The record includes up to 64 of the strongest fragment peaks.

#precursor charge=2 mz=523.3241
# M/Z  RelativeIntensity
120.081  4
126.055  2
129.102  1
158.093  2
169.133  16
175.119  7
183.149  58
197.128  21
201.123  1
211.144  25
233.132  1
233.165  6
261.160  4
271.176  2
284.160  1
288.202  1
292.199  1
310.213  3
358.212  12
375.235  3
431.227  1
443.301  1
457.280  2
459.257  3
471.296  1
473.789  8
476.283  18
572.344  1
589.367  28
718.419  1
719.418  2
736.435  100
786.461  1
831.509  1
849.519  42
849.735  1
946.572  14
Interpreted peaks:
ion	m/z
y1+ +R	175.119
y2+ +L	288.202
y3+ +S	375.235
y4+ +T	476.283
y5+ +I	589.367
y6+ +F	736.435
y7+ +I	849.519
y8+ +P	946.572
y8++	473.789
b2+ +VP	197.128
b3+ +I	310.213
b4+ +F	457.280
y1-NH3+	158.093
y2-NH3+	271.176
y3-NH3+	358.212
y4-NH3+	459.257
y5-NH3+	572.344
y6-H2O+	718.419
y7-H2O+	831.509
b3-H2O+	292.199
a2+	169.133
int. PI-CO	183.149
int. SL	201.123
int. PI	211.144
int. IF-CO	233.165
int. IF	261.160
int. PIFI	471.296
Imm-F	120.081
Likeliest peptide: VPIFITSLR
Confidence: almost certain
Mods: none
Chemical formula: C50H84N12O12
Calculated monoisotopic mass: 1044.6332 Da
Share of listed intensity explained: 97%
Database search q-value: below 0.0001
Protein: 2-nitropropane dioxygenase (nppD, Q1LRW8)
Residues: 106-114
Precursor neutral mass: 1044.634 Da
Order not shown by the fragments: none

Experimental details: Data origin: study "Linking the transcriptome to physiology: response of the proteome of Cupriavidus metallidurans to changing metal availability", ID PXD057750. Material from Cupriavidus metallidurans CH34 was analysed. Conditions of this sample: medium: Tris-buffered mineral salt medium with sodium gluconate. Protease for the digest: trypsin. Acquisition: HCD on Orbitrap Exploris 480.